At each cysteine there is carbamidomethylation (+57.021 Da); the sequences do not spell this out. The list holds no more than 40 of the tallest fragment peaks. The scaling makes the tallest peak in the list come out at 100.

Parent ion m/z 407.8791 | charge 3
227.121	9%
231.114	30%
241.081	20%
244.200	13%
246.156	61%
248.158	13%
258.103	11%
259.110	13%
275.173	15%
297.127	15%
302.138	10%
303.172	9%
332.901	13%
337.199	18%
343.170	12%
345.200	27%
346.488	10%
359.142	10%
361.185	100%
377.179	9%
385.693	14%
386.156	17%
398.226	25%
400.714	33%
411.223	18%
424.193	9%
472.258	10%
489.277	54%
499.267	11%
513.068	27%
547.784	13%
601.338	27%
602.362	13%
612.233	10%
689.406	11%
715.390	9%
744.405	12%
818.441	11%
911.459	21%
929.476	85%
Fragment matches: 246.156: y2, 259.110: b2-NH3, 343.170: y3-H2O, 345.200: y6^2, 361.185: y3, 400.714: y7-H2O^2, 472.258: y4-NH3, 489.277: y4, 602.362: y5, 689.406: y6, 818.441: y7, 929.476: y8-NH3
Peptide matches:
  QFQESLKDAR (confidence 0.99)
Chemical formula: C52H84N16O18
Calculated mass: 1220.6149 Da
Matched intensity: 51%
Bond coverage: 6 of 9
Order not shown by the fragments: Q1-Q3, A9-R10

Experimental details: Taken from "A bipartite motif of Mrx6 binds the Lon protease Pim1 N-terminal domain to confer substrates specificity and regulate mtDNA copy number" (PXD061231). Taxonomy: Saccharomyces cerevisiae. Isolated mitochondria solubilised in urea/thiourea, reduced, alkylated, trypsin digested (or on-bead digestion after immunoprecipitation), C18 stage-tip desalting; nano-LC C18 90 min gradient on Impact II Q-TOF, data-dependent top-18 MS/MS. Recorded for this sample: material: mitochondria. Protein digestion was performed with trypsin. Mass spectrometer: impact II. Processing: isotope clusters collapsed and converted to charge 1; other peaks left as measured.